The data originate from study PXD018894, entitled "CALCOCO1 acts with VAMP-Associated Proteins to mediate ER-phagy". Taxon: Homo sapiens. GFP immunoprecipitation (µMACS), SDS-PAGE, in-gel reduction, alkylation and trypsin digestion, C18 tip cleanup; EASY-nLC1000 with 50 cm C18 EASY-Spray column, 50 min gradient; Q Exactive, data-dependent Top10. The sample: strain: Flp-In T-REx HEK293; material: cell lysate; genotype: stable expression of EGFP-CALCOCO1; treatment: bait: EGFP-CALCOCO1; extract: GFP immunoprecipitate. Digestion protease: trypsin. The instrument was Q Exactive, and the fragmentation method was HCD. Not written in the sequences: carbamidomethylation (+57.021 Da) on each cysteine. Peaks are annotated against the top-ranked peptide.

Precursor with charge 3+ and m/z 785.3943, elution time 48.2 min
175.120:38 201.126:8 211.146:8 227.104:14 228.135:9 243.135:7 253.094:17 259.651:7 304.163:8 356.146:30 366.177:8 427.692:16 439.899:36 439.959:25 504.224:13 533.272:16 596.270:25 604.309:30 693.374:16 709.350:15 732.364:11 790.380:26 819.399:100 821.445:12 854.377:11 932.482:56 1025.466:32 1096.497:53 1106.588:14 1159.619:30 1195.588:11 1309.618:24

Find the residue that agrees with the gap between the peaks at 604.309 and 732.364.
The spacing of 128.055 matches glutamine (Q), whose residue mass is 128.059.

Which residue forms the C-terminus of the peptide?
Arginine, written R.

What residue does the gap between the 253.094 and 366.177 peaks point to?
The gap amounts to 113.083; the matching residue is leucine or isoleucine (L/I) at residue mass 113.084.

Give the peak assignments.
y1 +R at 175.120 | y2 +E at 304.163 | y4 +TQ at 533.272 | y5 +A at 604.309 | y6 +Q at 732.364 | y7 +S at 819.399 | y8 +I at 932.482 | y10 +NL at 1159.619 | b2 +HD at 253.094 | b3 +I at 366.177 | b5 +TE at 596.270 | b6 +L at 709.350 | b9 +NSD at 1025.466 | b10 +A at 1096.497 | b12 +VN at 1309.618 | b9-H2O 2+ at 504.224 | IS internal at 201.126 | LN internal at 228.135 | EL internal at 243.135

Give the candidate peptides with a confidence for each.
HDITELNSDAVNLISQATQER (secure, 99%)

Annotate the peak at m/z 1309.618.
m/z 1309.618 represents b12, namely the first 12 residues (HDITELNSDAVN), charge 1+.

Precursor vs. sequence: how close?
The calculated m/z equals 785.3909; accordingly, the error equals +4.3 ppm.

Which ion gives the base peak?
What appears at m/z 819.399 is y7, namely the last 7 residues (SQATQER), charge 1+.

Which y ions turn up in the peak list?
y1, y2, y4, y5, y6, y7, y8 and y10.